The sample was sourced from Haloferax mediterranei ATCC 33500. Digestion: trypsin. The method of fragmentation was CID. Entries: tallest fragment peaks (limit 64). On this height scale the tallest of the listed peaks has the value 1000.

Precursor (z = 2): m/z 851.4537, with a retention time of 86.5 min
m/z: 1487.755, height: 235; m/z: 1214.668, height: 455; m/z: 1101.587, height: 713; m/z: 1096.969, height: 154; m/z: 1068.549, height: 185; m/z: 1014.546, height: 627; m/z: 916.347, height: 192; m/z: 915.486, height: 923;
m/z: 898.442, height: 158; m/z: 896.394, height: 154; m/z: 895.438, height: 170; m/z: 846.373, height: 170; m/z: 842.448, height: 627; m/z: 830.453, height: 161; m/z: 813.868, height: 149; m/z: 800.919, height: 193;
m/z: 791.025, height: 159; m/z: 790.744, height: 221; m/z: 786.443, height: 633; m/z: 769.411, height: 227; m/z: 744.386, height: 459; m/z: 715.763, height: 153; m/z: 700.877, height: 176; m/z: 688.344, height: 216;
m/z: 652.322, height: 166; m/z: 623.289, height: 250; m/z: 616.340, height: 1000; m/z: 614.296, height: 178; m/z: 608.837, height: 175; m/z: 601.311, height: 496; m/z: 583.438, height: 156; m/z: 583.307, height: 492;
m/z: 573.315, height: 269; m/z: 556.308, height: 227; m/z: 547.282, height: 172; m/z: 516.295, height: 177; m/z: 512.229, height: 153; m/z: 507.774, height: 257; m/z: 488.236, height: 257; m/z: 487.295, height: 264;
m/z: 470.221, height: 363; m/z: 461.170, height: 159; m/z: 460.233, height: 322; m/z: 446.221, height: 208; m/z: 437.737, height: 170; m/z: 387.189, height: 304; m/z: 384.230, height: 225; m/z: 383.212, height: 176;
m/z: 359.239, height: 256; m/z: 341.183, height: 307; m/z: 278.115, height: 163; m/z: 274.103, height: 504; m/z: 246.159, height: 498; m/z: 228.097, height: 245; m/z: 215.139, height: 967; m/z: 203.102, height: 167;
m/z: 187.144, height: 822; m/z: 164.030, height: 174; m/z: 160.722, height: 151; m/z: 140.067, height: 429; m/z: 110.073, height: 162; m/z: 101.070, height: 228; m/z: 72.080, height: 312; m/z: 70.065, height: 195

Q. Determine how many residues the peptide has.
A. 16 residues in total.

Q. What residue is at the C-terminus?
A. Arginine (R).

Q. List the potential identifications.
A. TLSGELSVEGIEQLAR
Assignment confidence: almost certain, 99%

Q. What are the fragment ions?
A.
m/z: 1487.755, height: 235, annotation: y14; m/z: 1214.668, height: 455, annotation: y11; m/z: 1101.587, height: 713, annotation: y10; m/z: 1096.969, height: 154, annotation: none; m/z: 1068.549, height: 185, annotation: b11-H2O; m/z: 1014.546, height: 627, annotation: y9; m/z: 916.347, height: 192, annotation: none; m/z: 915.486, height: 923, annotation: y8;
m/z: 898.442, height: 158, annotation: b9-H2O; m/z: 896.394, height: 154, annotation: none; m/z: 895.438, height: 170, annotation: none; m/z: 846.373, height: 170, annotation: none; m/z: 842.448, height: 627, annotation: precursor-H2O²⁺; m/z: 830.453, height: 161, annotation: none; m/z: 813.868, height: 149, annotation: none; m/z: 800.919, height: 193, annotation: y15²⁺;
m/z: 791.025, height: 159, annotation: none; m/z: 790.744, height: 221, annotation: none; m/z: 786.443, height: 633, annotation: y7; m/z: 769.411, height: 227, annotation: b8-H2O; m/z: 744.386, height: 459, annotation: y14²⁺; m/z: 715.763, height: 153, annotation: none; m/z: 700.877, height: 176, annotation: y13²⁺; m/z: 688.344, height: 216, annotation: b7;
m/z: 652.322, height: 166, annotation: none; m/z: 623.289, height: 250, annotation: none; m/z: 616.340, height: 1000, annotation: y5; m/z: 614.296, height: 178, annotation: none; m/z: 608.837, height: 175, annotation: none; m/z: 601.311, height: 496, annotation: b6; m/z: 583.438, height: 156, annotation: none; m/z: 583.307, height: 492, annotation: b6-H2O;
m/z: 573.315, height: 269, annotation: none; m/z: 556.308, height: 227, annotation: none; m/z: 547.282, height: 172, annotation: none; m/z: 516.295, height: 177, annotation: none; m/z: 512.229, height: 153, annotation: none; m/z: 507.774, height: 257, annotation: y9²⁺; m/z: 488.236, height: 257, annotation: b5; m/z: 487.295, height: 264, annotation: y4;
m/z: 470.221, height: 363, annotation: b5-H2O; m/z: 461.170, height: 159, annotation: none; m/z: 460.233, height: 322, annotation: none; m/z: 446.221, height: 208, annotation: none; m/z: 437.737, height: 170, annotation: none; m/z: 387.189, height: 304, annotation: int(LSGE); m/z: 384.230, height: 225, annotation: none; m/z: 383.212, height: 176, annotation: none;
m/z: 359.239, height: 256, annotation: y3; m/z: 341.183, height: 307, annotation: b4-H2O; m/z: 278.115, height: 163, annotation: none; m/z: 274.103, height: 504, annotation: int(SGE); m/z: 246.159, height: 498, annotation: y2; m/z: 228.097, height: 245, annotation: none; m/z: 215.139, height: 967, annotation: b2; m/z: 203.102, height: 167, annotation: none;
m/z: 187.144, height: 822, annotation: a2; m/z: 164.030, height: 174, annotation: none; m/z: 160.722, height: 151, annotation: none; m/z: 140.067, height: 429, annotation: none; m/z: 110.073, height: 162, annotation: none; m/z: 101.070, height: 228, annotation: imm Q; m/z: 72.080, height: 312, annotation: imm V; m/z: 70.065, height: 195, annotation: none

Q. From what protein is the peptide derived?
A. Mechanosensitive ion channel (mscS, I3R3T0), residues 284 to 299.

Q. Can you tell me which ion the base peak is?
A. Ion: y5. m/z: 616.340. Corresponds to the last 5 residues (EQLAR), charge 1+.

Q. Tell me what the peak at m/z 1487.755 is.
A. That's y14 at m/z 1487.755, in other words the last 14 residues (SGELSVEGIEQLAR), charge 1+.

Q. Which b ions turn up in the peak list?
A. b2, b5, b6 and b7.